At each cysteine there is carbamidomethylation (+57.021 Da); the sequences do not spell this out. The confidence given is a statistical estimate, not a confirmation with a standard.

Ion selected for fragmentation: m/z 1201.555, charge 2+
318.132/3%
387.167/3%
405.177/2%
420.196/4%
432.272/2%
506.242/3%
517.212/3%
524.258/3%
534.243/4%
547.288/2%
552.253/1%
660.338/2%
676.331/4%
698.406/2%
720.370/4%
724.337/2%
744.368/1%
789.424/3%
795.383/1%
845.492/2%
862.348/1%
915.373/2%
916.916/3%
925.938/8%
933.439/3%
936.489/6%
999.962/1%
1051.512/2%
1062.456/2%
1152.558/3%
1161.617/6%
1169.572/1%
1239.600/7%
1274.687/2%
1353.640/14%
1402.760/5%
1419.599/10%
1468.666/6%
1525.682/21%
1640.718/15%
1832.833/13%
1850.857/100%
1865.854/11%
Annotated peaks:
432.272,y3
547.288,y4
676.331,y5
789.424,y6
936.489,y7
1051.512,y8
1152.558,y9
1239.600,y10
1353.640,y11
1468.666,y12
1525.682,y13
1640.718,y14
1850.857,y16
925.938,y16++
405.177,b4
552.253,b5
1832.833,y16-H2O
916.916,y16-H2O++
387.167,b4-H2O
534.243,b5-H2O
744.368,b7-H2O
524.258,a5
Peptide call: GLM(+15.99)SFPLDGN(+0.98)NSTDFIEDWVK - probable, 95%
Modified residues: oxidation on M3 and deamidation on N10; Formula: C107H156N24O37S; Monoisotopic mass: 2401.0784 Da; Observed mass: 2401.095 Da; Residues whose order the peaks leave open: G1-S4, P6-L7, W19-K21

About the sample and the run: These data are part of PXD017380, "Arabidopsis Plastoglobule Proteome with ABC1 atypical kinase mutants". Sample species: Arabidopsis thaliana. The sample: strain: Col-0; time: 2.5 weeks growth; medium: soil, 16 hour photoperiod. Peptides were produced with trypsin as the protease. Tandem mass spectra were obtained on Q Exactive.